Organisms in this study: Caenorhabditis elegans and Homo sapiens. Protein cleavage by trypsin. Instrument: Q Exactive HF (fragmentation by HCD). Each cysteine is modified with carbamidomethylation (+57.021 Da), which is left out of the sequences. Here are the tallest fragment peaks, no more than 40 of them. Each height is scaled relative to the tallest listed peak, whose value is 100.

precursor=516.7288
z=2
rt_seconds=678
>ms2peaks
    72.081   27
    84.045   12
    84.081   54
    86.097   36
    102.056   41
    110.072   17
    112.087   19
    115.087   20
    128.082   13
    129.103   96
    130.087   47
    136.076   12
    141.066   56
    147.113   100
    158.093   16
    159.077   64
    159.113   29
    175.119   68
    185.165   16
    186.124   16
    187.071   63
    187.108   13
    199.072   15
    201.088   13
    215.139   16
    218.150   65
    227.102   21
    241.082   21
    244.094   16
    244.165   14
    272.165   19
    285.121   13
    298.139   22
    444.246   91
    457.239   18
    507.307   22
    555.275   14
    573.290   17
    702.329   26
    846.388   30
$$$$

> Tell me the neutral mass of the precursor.
With 1.00728 as the proton mass, (m/z − 1.00728) × 2 = 1031.443 Da.

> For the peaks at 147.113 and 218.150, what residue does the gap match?
Gap: 71.037 | Match: alanine (A) | Residue mass: 71.037

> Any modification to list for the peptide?
No, none to report.

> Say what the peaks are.
- y1 +K, 147.11
- y2 +A, 218.15
- y4 +PE, 444.25
- y5 +E, 573.29
- y6 +E, 702.33
- y8 +GS, 846.39
- b2 +AD, 187.07
- b3 +G, 244.09
- y1-H2O, 129.10
- y1-NH3, 130.09
- y5-H2O, 555.28
- a2, 159.08
- internal-EA, 201.09
- internal-EP, 227.10
- internal-PEA, 298.14
- imm(E-H2O), 84.05
- imm(K-NH3), 84.08
- imm(E), 102.06

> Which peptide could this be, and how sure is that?
ADGSEEPEAK - 99%

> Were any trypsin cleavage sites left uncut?
Missed cleavages: none.

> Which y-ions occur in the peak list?
y1, y2, y4, y5, y6 and y8.

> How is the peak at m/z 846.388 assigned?
The peak at m/z 846.388 is y8: the last 8 residues (GSEEPEAK), charge 1+.